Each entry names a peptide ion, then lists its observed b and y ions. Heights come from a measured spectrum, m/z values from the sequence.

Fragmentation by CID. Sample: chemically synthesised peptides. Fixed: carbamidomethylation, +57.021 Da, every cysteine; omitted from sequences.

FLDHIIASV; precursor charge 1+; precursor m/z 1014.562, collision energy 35
897.483(649) (b8)
810.451(999) (b7)
754.409(40) (y7)
739.414(829) (b6)
639.382(60) (y6)
626.330(789) (b5)
513.246(130) (b4)

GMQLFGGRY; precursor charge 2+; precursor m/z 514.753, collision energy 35
847.424(420) (b8)
840.436(90) (y7)
712.378(370) (y6)
691.323(30) (b7)
634.302(140) (b6)
599.294(789) (y5)
577.280(619) (b5)
486.242(50) (y8^2+)
452.225(999) (y4)
430.212(430) (b4)
424.216(559) (b8^2+)
420.722(390) (y7^2+)
395.204(230) (y3)
338.182(90) (y2)
317.128(300) (b3)
300.150(30) (y5^2+)
189.069(50) (b2)
182.081(170) (y1)

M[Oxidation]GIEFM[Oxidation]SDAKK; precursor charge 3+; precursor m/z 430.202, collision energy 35
943.354(20) (b8)
741.295(30) (b6)
695.339(20) (y6)
594.259(150) (b5)
571.746(769) (b10^2+)
548.304(340) (y5)
542.771(350) (y9^2+)
486.229(999) (y8^2+)
461.272(70) (y4)
447.191(80) (b4)
421.707(739) (y7^2+)
348.173(260) (y6^2+)
346.245(120) (y3)
318.148(220) (b3)
275.208(180) (y2)
231.140(150) (y4^2+)
205.064(70) (b2)
173.626(60) (y3^2+)
147.113(70) (y1)

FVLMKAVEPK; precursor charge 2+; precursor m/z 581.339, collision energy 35
1015.565(60) (b9)
1014.602(30) (y9)
918.512(919) (b8)
915.533(629) (y8)
802.449(430) (y7)
789.469(150) (b7)
690.401(80) (b6)
671.409(350) (y6)
619.364(40) (b5)
543.314(300) (y5)
508.286(180) (b9^2+)
491.269(70) (b4)
472.277(90) (y4)
459.760(70) (b8^2+)
458.270(999) (y8^2+)
401.728(50) (y7^2+)
373.208(80) (y3)
360.228(220) (b3)
336.208(30) (y6^2+)
247.144(270) (b2)
244.166(539) (y2)

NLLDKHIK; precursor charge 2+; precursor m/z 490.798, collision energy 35
834.483(476) (b7)
753.462(999) (y6)
721.399(48) (b6)
640.378(404) (y5)
584.340(71) (b5)
525.351(333) (y4)
456.245(238) (b4)
433.777(262) (y7^2+)
417.745(95) (b7^2+)
397.256(262) (y3)
377.235(119) (y6^2+)
361.203(24) (b6^2+)
341.218(238) (b3)
260.197(119) (y2)
228.134(285) (b2)
147.113(71) (y1)

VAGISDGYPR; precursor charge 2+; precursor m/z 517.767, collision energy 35
935.458(50) (y9)
864.421(470) (y8)
807.400(50) (y7)
763.362(110) (b8)
694.315(999) (y6)
607.283(150) (y5)
600.299(10) (b7)
543.277(40) (b6)
492.257(130) (y4)
468.233(110) (y9^2+)
435.235(30) (y3)
432.714(100) (y8^2+)
428.250(40) (b5)
341.218(230) (b4)
272.172(180) (y2)
228.134(140) (b3)
175.119(10) (y1)
171.113(120) (b2)

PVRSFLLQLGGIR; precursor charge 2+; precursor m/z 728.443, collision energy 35
1281.768(314) (b12)
1168.684(225) (b11)
1111.662(135) (b10)
1103.657(999) (y10)
1054.641(213) (b9)
1016.625(404) (y9)
941.557(314) (b8)
869.557(348) (y8)
813.498(247) (b7)
756.473(415) (y7)
700.414(326) (b6)
679.917(101) (y12^2+)
643.389(303) (y6)
641.388(45) (b12^2+)
630.383(494) (y11^2+)
587.330(112) (b5)
584.846(101) (b11^2+)
556.335(22) (b10^2+)
552.332(45) (y10^2+)
527.824(22) (b9^2+)
515.330(180) (y5)
471.282(56) (b8^2+)
440.262(34) (b4)
407.253(34) (b7^2+)
402.246(135) (y4)
378.740(11) (y7^2+)
353.230(180) (b3)
345.224(45) (y3)
322.198(11) (y6^2+)
288.203(11) (y2)

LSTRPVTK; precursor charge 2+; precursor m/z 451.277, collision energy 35
788.462(512) (y7)
755.441(999) (b7)
701.430(658) (y6)
654.393(755) (b6)
600.383(97) (y5)
555.325(146) (b5)
458.272(195) (b4)
444.282(366) (y4)
394.735(487) (y7^2+)
378.224(122) (b7^2+)
351.219(171) (y6^2+)
347.229(49) (y3)
327.700(171) (b6^2+)
278.166(24) (b5^2+)
248.160(268) (y2)
229.640(122) (b4^2+)
201.123(244) (b2)
147.113(268) (y1)

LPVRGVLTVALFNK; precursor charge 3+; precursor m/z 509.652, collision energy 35
1006.641(40) (b10)
935.604(40) (b9)
905.545(40) (y8)
836.535(140) (b8)
792.461(270) (y7)
735.488(210) (b7)
707.432(310) (y13^2+)
691.414(470) (y6)
658.906(180) (y12^2+)
633.900(140) (b12^2+)
622.404(180) (b6)
609.372(20) (y11^2+)
592.345(999) (y5)
560.366(300) (b11^2+)
523.335(30) (b5)
521.308(460) (y4)
503.824(879) (b10^2+)
502.811(60) (y9^2+)
468.305(609) (b9^2+)
466.314(120) (b4)
453.276(90) (y8^2+)
418.771(270) (b8^2+)
408.224(350) (y3)
396.734(220) (y7^2+)
368.247(190) (b7^2+)
346.211(140) (y6^2+)
311.705(90) (b6^2+)
296.676(50) (y5^2+)
261.156(60) (y2)
233.660(10) (b4^2+)
211.144(10) (b2)

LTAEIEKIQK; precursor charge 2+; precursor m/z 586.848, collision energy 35
1059.604(30) (y9)
1026.583(240) (b9)
958.557(470) (y8)
898.524(170) (b8)
887.520(210) (y7)
785.440(60) (b7)
758.477(460) (y6)
657.345(90) (b6)
645.393(420) (y5)
530.306(659) (y9^2+)
528.303(70) (b5)
516.350(270) (y4)
479.782(999) (y8^2+)
444.263(60) (y7^2+)
415.219(190) (b4)
393.224(20) (b7^2+)
388.255(130) (y3)
379.742(60) (y6^2+)
286.176(30) (b3)
275.171(60) (y2)
215.139(80) (b2)

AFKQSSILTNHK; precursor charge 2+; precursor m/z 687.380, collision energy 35
1227.648(116) (b11)
1155.648(70) (y10)
1090.589(93) (b10)
1027.553(720) (y9)
976.546(93) (b9)
899.495(953) (y8)
875.499(186) (b8)
812.462(325) (y7)
762.414(163) (b7)
725.430(163) (y6)
651.862(139) (y11^2+)
649.330(116) (b6)
614.328(256) (b11^2+)
612.346(441) (y5)
578.328(999) (y10^2+)
562.298(116) (b5)
545.798(93) (b10^2+)
514.280(93) (y9^2+)
499.262(302) (y4)
475.266(395) (b4)
398.215(93) (y3)
381.711(46) (b7^2+)
347.208(93) (b3)
284.172(70) (y2)

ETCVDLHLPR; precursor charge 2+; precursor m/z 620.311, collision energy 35
1110.572(40) (y9)
1065.503(30) (b9)
1009.525(170) (y8)
968.451(679) (b8)
855.367(390) (b7)
849.494(360) (y7)
750.426(859) (y6)
718.308(90) (b6)
635.399(549) (y5)
605.224(120) (b5)
555.790(390) (y9^2+)
533.255(30) (b9^2+)
522.315(649) (y4)
505.266(609) (y8^2+)
490.197(70) (b4)
428.187(20) (b7^2+)
425.251(20) (y7^2+)
391.128(150) (b3)
385.256(619) (y3)
375.716(100) (y6^2+)
318.203(20) (y5^2+)
272.172(999) (y2)
231.098(20) (b2)
175.119(30) (y1)

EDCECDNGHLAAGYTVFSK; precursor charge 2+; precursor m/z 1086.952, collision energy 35
1939.759(45) (b17)
1792.690(166) (b16)
1693.622(45) (b15)
1639.753(61) (y15)
1592.574(151) (b14)
1479.723(61) (y14)
1429.511(76) (b13)
1372.489(318) (b12)
1364.696(439) (y13)
1301.452(303) (b11)
1250.653(151) (y12)
1230.415(348) (b10)
1193.631(151) (y11)
1117.331(288) (b9)
1056.572(409) (y10)
1022.430(227) (y18^2+)
1013.899(76) (b18^2+)
980.272(30) (b8)
964.917(999) (y17^2+)
943.488(696) (y9)
923.251(45) (b7)
896.849(45) (b16^2+)
884.902(30) (y16^2+)
872.451(605) (y8)
847.315(45) (b15^2+)
820.380(227) (y15^2+)
809.208(91) (b6)
801.414(545) (y7)
744.393(76) (y6)
740.365(61) (y14^2+)
694.181(30) (b5)
682.852(61) (y13^2+)
597.319(15) (y11^2+)
581.329(227) (y5)
534.150(15) (b4)
528.790(30) (y10^2+)
480.282(91) (y4)
405.107(30) (b3)
381.213(151) (y3)

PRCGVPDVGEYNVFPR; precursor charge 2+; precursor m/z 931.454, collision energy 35
1687.790(30) (b15)
1608.748(90) (y14)
1590.737(80) (b14)
1448.717(60) (y13)
1443.669(30) (b13)
1391.695(20) (y12)
1344.600(30) (b12)
1292.627(370) (y11)
1230.557(20) (b11)
1195.574(20) (y10)
1080.547(999) (y9)
1067.494(170) (b10)
981.479(110) (y8)
938.451(10) (b9)
882.928(50) (y15^2+)
881.430(70) (b8)
844.398(30) (b15^2+)
804.877(10) (y14^2+)
795.415(200) (y6)
782.361(819) (b7)
724.862(20) (y13^2+)
722.338(30) (b13^2+)
696.351(30) (y12^2+)
672.804(40) (b12^2+)
667.334(20) (b6)
646.817(10) (y11^2+)
632.352(30) (y5)
615.782(30) (b11^2+)
570.282(90) (b5)
518.309(30) (y4)
471.213(20) (b4)
419.240(30) (y3)
414.192(20) (b3)